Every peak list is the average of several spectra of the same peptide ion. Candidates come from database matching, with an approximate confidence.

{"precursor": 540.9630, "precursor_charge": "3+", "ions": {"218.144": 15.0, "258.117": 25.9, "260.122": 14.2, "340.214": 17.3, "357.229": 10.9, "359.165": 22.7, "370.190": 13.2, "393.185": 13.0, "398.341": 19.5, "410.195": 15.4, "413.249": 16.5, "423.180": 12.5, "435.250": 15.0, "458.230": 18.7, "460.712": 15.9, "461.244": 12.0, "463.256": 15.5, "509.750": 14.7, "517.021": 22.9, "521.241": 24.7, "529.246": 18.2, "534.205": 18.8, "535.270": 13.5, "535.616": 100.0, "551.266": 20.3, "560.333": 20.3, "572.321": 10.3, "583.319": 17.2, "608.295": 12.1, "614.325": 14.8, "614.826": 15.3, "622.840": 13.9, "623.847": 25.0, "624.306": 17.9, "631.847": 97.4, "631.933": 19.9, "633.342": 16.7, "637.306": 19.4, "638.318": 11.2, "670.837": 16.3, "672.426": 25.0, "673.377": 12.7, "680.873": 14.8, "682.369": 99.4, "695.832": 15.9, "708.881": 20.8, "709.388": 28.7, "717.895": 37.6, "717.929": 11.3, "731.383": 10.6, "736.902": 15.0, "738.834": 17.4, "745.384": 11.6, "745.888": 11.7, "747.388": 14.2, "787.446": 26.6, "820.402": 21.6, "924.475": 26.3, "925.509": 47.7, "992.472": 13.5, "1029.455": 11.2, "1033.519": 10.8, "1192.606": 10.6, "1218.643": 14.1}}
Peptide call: WATPQLHDIDLLAK (high)
Modifications: none
Formula: C75H117N19O21
Theoretical neutral mass: 1619.8671 Da
Cleavages seen: 8 of 13
Annotated peaks: 218.144: y(2), 258.117: b(2), 359.165: b(3), 535.270: p-NH3 3+, 583.319: y(10) 2+, 622.840: y(11)-H2O 2+, 631.847: y(11) 2+, 637.306: b(11)-NH3 2+, 672.426: y(6), 673.377: y(12)-H2O 2+, 682.369: y(12) 2+, 708.881: y(13)-H2O 2+, 709.388: y(13)-NH3 2+, 717.895: y(13) 2+, 787.446: y(7), 924.475: y(8)

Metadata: Species: Zea mays. Peptides were fragmented with CID.